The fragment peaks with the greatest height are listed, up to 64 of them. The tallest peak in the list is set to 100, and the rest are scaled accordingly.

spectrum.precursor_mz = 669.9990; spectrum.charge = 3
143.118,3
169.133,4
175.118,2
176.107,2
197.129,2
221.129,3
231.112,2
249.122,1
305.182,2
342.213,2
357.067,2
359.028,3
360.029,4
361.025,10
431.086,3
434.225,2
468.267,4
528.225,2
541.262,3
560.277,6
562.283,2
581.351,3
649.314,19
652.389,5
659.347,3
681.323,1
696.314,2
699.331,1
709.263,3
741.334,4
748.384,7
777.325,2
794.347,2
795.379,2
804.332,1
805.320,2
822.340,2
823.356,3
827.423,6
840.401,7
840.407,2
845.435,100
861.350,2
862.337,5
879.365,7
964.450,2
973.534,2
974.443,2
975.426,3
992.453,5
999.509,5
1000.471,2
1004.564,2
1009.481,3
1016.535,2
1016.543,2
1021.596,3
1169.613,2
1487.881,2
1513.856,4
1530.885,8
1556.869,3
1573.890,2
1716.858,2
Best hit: FTENC(cam)GIGIK(carb)PVSQEGTK [90%]
Elemental formula: C85H138N24O30S | Theoretical neutral mass: 2006.9731 Da | Error: +1.0 ppm | Explained intensity: 65% | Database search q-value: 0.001 | Source protein: Isocitrate dehydrogenase [NADP] (icd, Q02NB5) | Residues: 192-209 | Measured neutral mass: 2006.975 Da | Stretches of unproven order: F1-T2, E3-G6, G16-K18
Peak annotations: 169.133 is int. PV-CO | 197.129 is int. PV | 221.129 is a2 | 231.112 is b2-H2O | 249.122 is b2 | 305.182 is y3 | 342.213 is int. GIK(carb) | 434.225 is y4 | 541.262 is int. PVSQE | 562.283 is y5 | 649.314 is y6 | 709.263 is b6 | 748.384 is y7 | 794.347 is a7 | 804.332 is b7-H2O | 805.320 is b7-NH3 | 822.340 is b7 | 827.423 is y8-H2O | 845.435 is y8 | 861.350 is b8-H2O | 862.337 is b8-NH3 | 879.365 is b8 | 964.450 is a9 | 974.443 is b9-H2O | 975.426 is b9-NH3 | 992.453 is b9 | 999.509 is y9-NH3 | 1016.535 is y9 | 1169.613 is y11-NH3

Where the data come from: Organism: Pseudomonas aeruginosa BWHPSA046. Recorded for this sample: strain: PAO1; material: total cell lysate; extract: streptavidin enrichment of desthiobiotin-clicked proteins. The protein sample was treated with trypsin for digestion. The instrument was Q Exactive Plus. Where isotope peaks gave a fragment's charge, it was converted to its singly charged m/z.